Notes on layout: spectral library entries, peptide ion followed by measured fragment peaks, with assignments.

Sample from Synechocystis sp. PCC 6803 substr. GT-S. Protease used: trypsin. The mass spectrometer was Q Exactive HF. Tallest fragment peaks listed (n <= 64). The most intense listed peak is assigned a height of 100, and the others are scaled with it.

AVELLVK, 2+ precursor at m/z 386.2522
63.036 -> I=11
65.190 -> I=2
70.066 -> I=14
72.081 -> I=45 <V immonium>
84.045 -> I=5 <E-H2O immonium>
84.081 -> I=5 <K-NH3 immonium>
86.097 -> I=37 <L/I immonium>
89.060 -> I=12
101.071 -> I=9
102.055 -> I=8 <E immonium>
110.072 -> I=2
112.087 -> I=2
120.081 -> I=8
129.102 -> I=8 <y(1)-H2O>
130.086 -> I=6 <y(1)-NH3>
133.086 -> I=16
136.076 -> I=5
143.118 -> I=100 <a(2)>
145.061 -> I=5
147.065 -> I=2
147.113 -> I=19 <y(1)>
157.097 -> I=2
170.059 -> I=2
171.113 -> I=28 <b(2)>
175.119 -> I=6
177.112 -> I=7
183.114 -> I=2
183.149 -> I=2
197.128 -> I=3
199.180 -> I=2 <int LL-CO>
201.123 -> I=28 <int VE-CO>
215.139 -> I=3 <int EL-CO>
221.128 -> I=11
227.175 -> I=2 <int LL>
229.118 -> I=8 <int VE>
231.113 -> I=3
243.134 -> I=13 <int EL>
246.181 -> I=24 <y(2)>
274.103 -> I=7
285.009 -> I=2
300.155 -> I=7 <b(3)>
338.208 -> I=4 <int ELL-H2O>
343.677 -> I=6
353.711 -> I=1
355.069 -> I=16
356.218 -> I=14 <int ELL>
359.264 -> I=8 <y(3)>
371.101 -> I=2
371.226 -> I=13
373.082 -> I=2
403.228 -> I=2
427.228 -> I=2
432.246 -> I=8
440.745 -> I=1
455.286 -> I=2 <int VELL>
458.279 -> I=7
472.350 -> I=9 <y(4)>
545.330 -> I=13
583.381 -> I=9 <y(5)-H2O>
589.291 -> I=4
601.392 -> I=46 <y(5)>
700.460 -> I=6 <y(6)>
705.411 -> I=1
763.730 -> I=1
How sure: almost certain, 99%

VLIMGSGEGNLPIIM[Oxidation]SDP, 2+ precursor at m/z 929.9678
136.075 -> I=4
180.101 -> I=17
183.148 -> I=13 <int LP-CO>
185.164 -> I=9 <a(2)>
211.143 -> I=14 <int LP>
213.159 -> I=32 <b(2)>
217.064 -> I=11 <int M[Oxidation]S-H2O>
231.097 -> I=28 <y(2)>
235.074 -> I=38 <int M[Oxidation]S>
244.099 -> I=10
245.131 -> I=5 <int IM>
261.126 -> I=35 <int IM[Oxidation]>
318.129 -> I=10 <y(3)>
324.228 -> I=17 <int LPI>
326.243 -> I=27 <b(3)>
332.091 -> I=6 <int M[Oxidation]SD-H2O>
334.106 -> I=5
348.158 -> I=5 <int IM[Oxidation]S>
350.101 -> I=55 <int M[Oxidation]SD>
445.174 -> I=11
463.185 -> I=55 <int IM[Oxidation]SD>
465.165 -> I=23 <y(4)>
471.268 -> I=17
544.276 -> I=5
578.250 -> I=13 <y(5)>
615.275 -> I=14
640.329 -> I=5
655.308 -> I=19
657.327 -> I=12
673.321 -> I=99 <y(6)-H2O>
728.298 -> I=4
746.306 -> I=20
772.390 -> I=5
786.409 -> I=4
787.406 -> I=12 <b(8)>
788.388 -> I=50 <y(7)>
859.396 -> I=9
897.981 -> I=9
898.476 -> I=15
914.471 -> I=4
932.465 -> I=15
940.462 -> I=13 <b(10)-H2O>
941.455 -> I=17
956.462 -> I=10
957.467 -> I=11
958.465 -> I=31 <b(10)>
972.484 -> I=10
974.464 -> I=11
984.547 -> I=12
1035.532 -> I=4
1043.564 -> I=4
1052.520 -> I=4
1053.537 -> I=17 <b(11)-H2O>
1054.535 -> I=24
1069.534 -> I=13
1071.548 -> I=100 <b(11)>
1087.544 -> I=35
1105.256 -> I=4
1168.592 -> I=4 <b(12)>
1264.666 -> I=9 <b(13)-NH3>
1281.684 -> I=27 <b(13)>
1283.684 -> I=5
1297.688 -> I=11
1394.761 -> I=11 <b(14)>
How sure: almost certain, 99%

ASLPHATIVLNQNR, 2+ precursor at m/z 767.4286
110.071 -> I=2 <H immonium>
129.102 -> I=2
136.076 -> I=2
159.092 -> I=20
166.061 -> I=4
175.119 -> I=5 <y(1)>
207.125 -> I=5 <int PH-CO>
210.026 -> I=5
235.119 -> I=35 <int PH>
235.142 -> I=2
249.124 -> I=5
254.150 -> I=9 <b(3)-H2O>
272.161 -> I=2 <b(3)>
277.118 -> I=5
289.163 -> I=2 <y(2)>
306.156 -> I=5 <int PHA>
347.125 -> I=2
369.214 -> I=2 <b(4)>
407.205 -> I=2 <int PHAT>
416.224 -> I=19
445.192 -> I=2
478.277 -> I=3 <a(5)>
502.279 -> I=2
506.272 -> I=10 <b(5)>
520.289 -> I=6 <int PHATI>
531.264 -> I=11 <y(4)>
544.280 -> I=8
549.314 -> I=5 <a(6)>
559.300 -> I=2 <b(6)-H2O>
560.305 -> I=4
574.327 -> I=2
577.309 -> I=12 <b(6)>
583.325 -> I=20 <y(10)²⁺>
588.317 -> I=10
619.354 -> I=4 <int PHATIV>
622.848 -> I=22 <y(11)-H2O²⁺>
630.295 -> I=5
631.851 -> I=100 <y(11)²⁺>
644.347 -> I=14 <y(5)>
659.313 -> I=6
678.354 -> I=6 <b(7)>
688.395 -> I=8 <y(12)²⁺>
688.891 -> I=8 <y(12)²⁺+i>
730.350 -> I=12
732.432 -> I=2
743.416 -> I=22 <y(6)>
758.422 -> I=19 <precursor-H2O²⁺>
758.920 -> I=23 <precursor-NH3²⁺>
769.450 -> I=10
773.432 -> I=3 <b(8)-H2O>
791.441 -> I=3 <b(8)>
801.384 -> I=14
856.499 -> I=17 <y(7)>
890.510 -> I=2 <b(9)>
929.438 -> I=4
957.547 -> I=35 <y(8)>
988.435 -> I=2
1016.471 -> I=8
1028.585 -> I=44 <y(9)>
1073.499 -> I=12
1165.647 -> I=14 <y(10)>
1259.575 -> I=2
1262.696 -> I=16 <y(11)>
1264.685 -> I=3
How sure: almost certain, 99%

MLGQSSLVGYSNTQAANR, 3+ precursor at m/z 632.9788
136.076 -> I=100 <Y immonium>
147.112 -> I=8
172.116 -> I=15
175.119 -> I=20 <y(1)>
178.053 -> I=17
193.097 -> I=22 <int GY-CO>
202.081 -> I=9 <int SN>
210.025 -> I=21
216.097 -> I=12 <int QS>
217.137 -> I=93 <a(2)>
221.091 -> I=9 <int GY>
245.132 -> I=35 <b(2)>
270.145 -> I=8 <int SSL-H2O>
288.154 -> I=11 <int SSL>
289.161 -> I=19 <y(2)>
299.170 -> I=13 <int LGQ>
360.198 -> I=43 <y(3)>
361.138 -> I=11
378.689 -> I=5 <y(7)-H2O²⁺>
379.188 -> I=6
387.222 -> I=5 <int SSLV>
422.207 -> I=11 <y(8)-H2O²⁺>
422.702 -> I=17 <y(8)-NH3²⁺>
430.211 -> I=11 <b(4)>
431.236 -> I=90 <y(4)>
438.754 -> I=13
447.230 -> I=96
455.226 -> I=8
523.734 -> I=5
532.744 -> I=11 <y(10)-NH3²⁺>
542.271 -> I=12 <y(5)-NH3>
559.294 -> I=64 <y(5)>
582.278 -> I=10 <y(11)-NH3²⁺>
586.265 -> I=10 <b(6)-H2O>
604.279 -> I=10 <b(6)>
616.270 -> I=11
623.327 -> I=9
623.837 -> I=42
660.341 -> I=47 <y(6)>
661.336 -> I=15
676.774 -> I=9
682.329 -> I=9 <y(13)-NH3²⁺>
699.346 -> I=17 <b(7)-H2O>
717.356 -> I=21 <b(7)>
756.379 -> I=10 <y(7)-H2O>
757.365 -> I=16
774.384 -> I=52 <y(7)>
798.416 -> I=5 <b(8)-H2O>
816.431 -> I=13 <b(8)>
843.417 -> I=16
844.393 -> I=42 <y(8)-NH3>
855.440 -> I=14 <b(9)-H2O>
861.416 -> I=74 <y(8)>
873.455 -> I=22 <b(9)>
875.474 -> I=10
876.500 -> I=5
905.472 -> I=8
1007.457 -> I=5 <y(9)-NH3>
1024.474 -> I=12 <y(9)>
1063.490 -> I=28 <y(10)-H2O>
1064.477 -> I=39 <y(10)-NH3>
1081.499 -> I=59 <y(10)>
1163.551 -> I=13 <y(11)-NH3>
1180.570 -> I=6 <y(11)>
How sure: almost certain, 99%